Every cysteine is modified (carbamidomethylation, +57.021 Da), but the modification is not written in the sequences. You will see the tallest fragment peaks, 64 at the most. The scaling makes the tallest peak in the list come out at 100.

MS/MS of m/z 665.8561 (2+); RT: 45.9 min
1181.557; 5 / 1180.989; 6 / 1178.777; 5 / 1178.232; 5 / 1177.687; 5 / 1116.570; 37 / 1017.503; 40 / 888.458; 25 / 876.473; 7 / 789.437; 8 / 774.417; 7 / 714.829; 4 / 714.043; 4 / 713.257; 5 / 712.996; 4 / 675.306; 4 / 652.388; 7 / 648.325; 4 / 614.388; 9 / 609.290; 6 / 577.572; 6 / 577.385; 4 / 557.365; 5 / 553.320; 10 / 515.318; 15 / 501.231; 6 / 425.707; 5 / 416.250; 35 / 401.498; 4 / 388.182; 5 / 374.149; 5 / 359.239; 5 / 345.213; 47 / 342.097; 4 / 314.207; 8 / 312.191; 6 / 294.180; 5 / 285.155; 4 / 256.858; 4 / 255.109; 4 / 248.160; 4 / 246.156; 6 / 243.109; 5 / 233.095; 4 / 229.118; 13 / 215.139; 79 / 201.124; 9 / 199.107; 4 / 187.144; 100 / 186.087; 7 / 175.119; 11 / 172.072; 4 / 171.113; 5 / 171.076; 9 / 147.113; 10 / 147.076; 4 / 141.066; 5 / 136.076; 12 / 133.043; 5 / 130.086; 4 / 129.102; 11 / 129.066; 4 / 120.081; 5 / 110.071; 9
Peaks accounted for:
147.113 y(1) +K
248.160 y(2) +T
345.213 y(3) +P
416.250 y(4) +A
515.318 y(5) +V
614.388 y(6) +V
774.417 y(7) +C
888.458 y(8) +N
1017.503 y(9) +E
1116.570 y(10) +V
215.139 b(2) +TL
314.207 b(3) +V
129.102 y(1)-H2O
130.086 y(1)-NH3
187.144 a(2)
171.113 VA internal
199.107 PT internal
201.124 VE-CO internal
229.118 VE internal
374.149 NCV internal
133.043 Imm-C(cam)
Leading candidate: TLVENCVVAPTK
Assignment confidence: confident, 99%
Formula: C57H99N15O19S
Precursor error: +1.1 ppm
Explained intensity: 66%
Protein: Uncharacterized protein (A0A0F7SEP8)
Location: 367-378
Species: Phaffia rhodozyma
Neutral mass: 1329.698 Da

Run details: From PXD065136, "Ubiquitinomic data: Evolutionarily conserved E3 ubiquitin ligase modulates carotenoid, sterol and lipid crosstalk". The material is from Phaffia rhodozyma. Recorded for this sample: strain: CBS 6938; material: cells; time: 12 h culture; extract: K-ε-GG ubiquitin remnant peptide enrichment. Proteolysis: trypsin. Precursors were fragmented using HCD; instrument: Q Exactive HF-X.